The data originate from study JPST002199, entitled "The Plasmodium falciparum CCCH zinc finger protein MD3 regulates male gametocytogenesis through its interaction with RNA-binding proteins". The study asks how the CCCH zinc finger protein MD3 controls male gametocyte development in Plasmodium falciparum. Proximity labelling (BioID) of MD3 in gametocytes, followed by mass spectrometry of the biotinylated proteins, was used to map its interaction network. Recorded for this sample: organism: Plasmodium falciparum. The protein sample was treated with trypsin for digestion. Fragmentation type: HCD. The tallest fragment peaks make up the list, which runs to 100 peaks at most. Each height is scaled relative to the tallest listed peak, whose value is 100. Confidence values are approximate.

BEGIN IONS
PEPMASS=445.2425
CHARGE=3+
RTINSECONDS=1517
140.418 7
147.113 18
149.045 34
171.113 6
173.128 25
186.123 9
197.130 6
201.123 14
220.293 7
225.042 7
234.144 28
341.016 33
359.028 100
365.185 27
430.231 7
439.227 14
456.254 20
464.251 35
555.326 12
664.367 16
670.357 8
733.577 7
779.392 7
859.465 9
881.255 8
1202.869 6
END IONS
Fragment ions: {"147.113": "y1", "234.144": "y2", "365.185": "y3", "439.227": "b4-17", "456.254": "b4", "464.251": "y4", "555.326": "b5", "664.367": "y6", "670.357": "b6", "779.392": "y7"}
Candidate peptides: {"KNVNVDSIVMSK": "99%"}
Mods: none | Calculated mass: 1332.7071 Da | Mass error: -1.1 ppm | Explained intensity: 39% | Backbone bonds with an ion: 7 of 11 | Precursor neutral mass: 1332.706 Da